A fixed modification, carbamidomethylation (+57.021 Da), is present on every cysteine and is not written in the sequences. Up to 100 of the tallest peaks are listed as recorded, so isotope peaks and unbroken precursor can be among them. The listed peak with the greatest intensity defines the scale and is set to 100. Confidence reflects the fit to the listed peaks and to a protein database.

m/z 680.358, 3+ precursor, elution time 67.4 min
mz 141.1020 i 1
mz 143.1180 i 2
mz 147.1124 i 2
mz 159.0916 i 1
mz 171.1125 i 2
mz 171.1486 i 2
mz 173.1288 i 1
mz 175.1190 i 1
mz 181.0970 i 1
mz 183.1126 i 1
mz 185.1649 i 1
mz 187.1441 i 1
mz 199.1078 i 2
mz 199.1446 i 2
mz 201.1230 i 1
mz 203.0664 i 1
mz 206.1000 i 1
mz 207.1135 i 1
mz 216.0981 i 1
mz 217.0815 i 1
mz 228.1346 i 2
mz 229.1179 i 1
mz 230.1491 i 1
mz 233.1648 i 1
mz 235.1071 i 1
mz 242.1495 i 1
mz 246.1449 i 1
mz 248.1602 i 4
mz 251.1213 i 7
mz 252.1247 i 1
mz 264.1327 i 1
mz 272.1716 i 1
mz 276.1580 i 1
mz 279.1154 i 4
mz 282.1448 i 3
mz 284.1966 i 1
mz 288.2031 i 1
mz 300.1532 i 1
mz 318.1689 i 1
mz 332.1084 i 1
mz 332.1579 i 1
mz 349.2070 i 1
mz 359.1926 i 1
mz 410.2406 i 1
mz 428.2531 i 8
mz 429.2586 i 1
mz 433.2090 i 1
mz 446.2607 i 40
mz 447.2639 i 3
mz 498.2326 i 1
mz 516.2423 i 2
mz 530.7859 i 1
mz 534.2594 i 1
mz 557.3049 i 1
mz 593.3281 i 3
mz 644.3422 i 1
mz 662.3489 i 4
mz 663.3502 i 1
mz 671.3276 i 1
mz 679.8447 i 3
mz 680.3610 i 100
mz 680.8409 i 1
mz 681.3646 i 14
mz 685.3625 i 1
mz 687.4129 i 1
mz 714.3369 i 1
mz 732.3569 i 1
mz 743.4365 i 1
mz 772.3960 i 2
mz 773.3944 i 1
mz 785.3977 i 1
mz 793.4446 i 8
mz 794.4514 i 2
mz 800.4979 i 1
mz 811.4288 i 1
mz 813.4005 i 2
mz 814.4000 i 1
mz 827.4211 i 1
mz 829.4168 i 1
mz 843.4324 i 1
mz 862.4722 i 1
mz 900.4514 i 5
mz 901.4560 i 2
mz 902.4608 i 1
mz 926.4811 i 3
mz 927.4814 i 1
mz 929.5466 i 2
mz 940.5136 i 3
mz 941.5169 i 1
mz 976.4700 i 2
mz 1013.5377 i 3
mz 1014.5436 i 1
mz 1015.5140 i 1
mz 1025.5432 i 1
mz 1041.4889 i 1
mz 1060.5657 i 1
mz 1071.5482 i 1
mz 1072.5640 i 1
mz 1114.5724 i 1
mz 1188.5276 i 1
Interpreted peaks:
175.12,y1
557.30,y5
685.36,y6
772.40,y7
843.43,y8
900.45,y9
1013.54,y10
199.14,b2
813.40,b7
926.48,b8
1025.54,b9
171.15,a2
773.39,y7 iso1
814.40,b7 iso1
901.46,y9 iso1
902.46,y9 iso2
927.48,b8 iso1
1014.54,y10 iso1
Putative peptide: VVIEDEQLVLGASQEPVGR as its M+1 isotope
Estimated confidence: 0.90
Molecular formula: C88H148N24O31; Theoretical neutral mass: 2037.0742 Da; Matched intensity: 10%; Bond coverage: 10 of 18; Protein: Twinfilin-2 (TWF2, Q6IBS0); Position in protein: 30-48; Protein's organism: Homo sapiens; Observed mass: 2038.052 Da (M+1 peak); Order not fixed by the main ion series: I3-Q7, E15-G18

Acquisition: This sample is of Homo sapiens origin. Recorded for this sample: material: lung tissue; clinical group: lung adenocarcinoma tumor; method: nanoLC-MS/MS, Q Exactive Plus, data-dependent, label-free. Digestion of the proteins employed trypsin. Precursor fragmentation: HCD.